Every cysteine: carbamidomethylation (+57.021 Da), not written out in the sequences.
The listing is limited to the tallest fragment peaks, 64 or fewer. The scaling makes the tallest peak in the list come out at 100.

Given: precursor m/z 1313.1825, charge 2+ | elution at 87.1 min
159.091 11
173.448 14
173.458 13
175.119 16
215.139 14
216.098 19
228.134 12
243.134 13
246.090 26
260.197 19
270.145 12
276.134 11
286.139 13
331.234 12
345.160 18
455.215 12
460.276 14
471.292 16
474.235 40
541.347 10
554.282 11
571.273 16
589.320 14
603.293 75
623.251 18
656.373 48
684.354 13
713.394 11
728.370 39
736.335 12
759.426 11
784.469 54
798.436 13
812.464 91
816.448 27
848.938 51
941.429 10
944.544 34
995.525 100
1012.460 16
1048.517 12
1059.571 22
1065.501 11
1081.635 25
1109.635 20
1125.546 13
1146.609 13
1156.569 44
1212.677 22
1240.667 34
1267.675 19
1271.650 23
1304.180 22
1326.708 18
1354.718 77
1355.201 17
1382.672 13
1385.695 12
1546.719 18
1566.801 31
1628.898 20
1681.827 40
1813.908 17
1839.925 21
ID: GTIIRDGVPSIMNPDDKGGLEEALK 99%
Modifications: none
Chemical formula: C112H189N31O39S
Theoretical neutral mass: 2624.3480 Da
Matched intensity: 50%
Protein's organism: Fusobacterium nucleatum
Precursor neutral mass: 2624.350 Da
Order not shown by the fragments: G1-R5, P9-I11, P14-D15, G19-L20, L24-K25
Explained peaks: 215.139 (internal-TI), 228.134 (internal-GGL), 243.134 (internal-LE), 246.090 (internal-MN), 260.197 (y2+), 331.234 (y3+), 460.276 (y4+), 541.347 (b5+), 589.320 (y5+), 656.373 (b6+), 713.394 (b7+), 759.426 (y7+), 784.469 (a8+), 798.436 (y8-H2O+), 812.464 (b8+), 816.448 (y8+), 944.544 (y9+), 1059.571 (y10+), 1081.635 (a11+), 1109.635 (b11+), 1212.677 (a12+), 1240.667 (b12+), 1271.650 (y12+), 1304.180 (p-H2O++), 1354.718 (b13+), 1385.695 (y13+), 1566.801 (b15+), 1681.827 (b16+), 1813.908 (y17+)

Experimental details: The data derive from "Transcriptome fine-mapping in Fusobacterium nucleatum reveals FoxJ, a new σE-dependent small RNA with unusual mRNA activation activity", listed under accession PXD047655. Sample from Fusobacterium nucleatum subsp. nucleatum ATCC 23726. The sample: strain: ATCC 23726; material: cells; genome: NZ_CP028109.1. Proteolysis was carried out with trypsin. Measured on Orbitrap Fusion (HCD).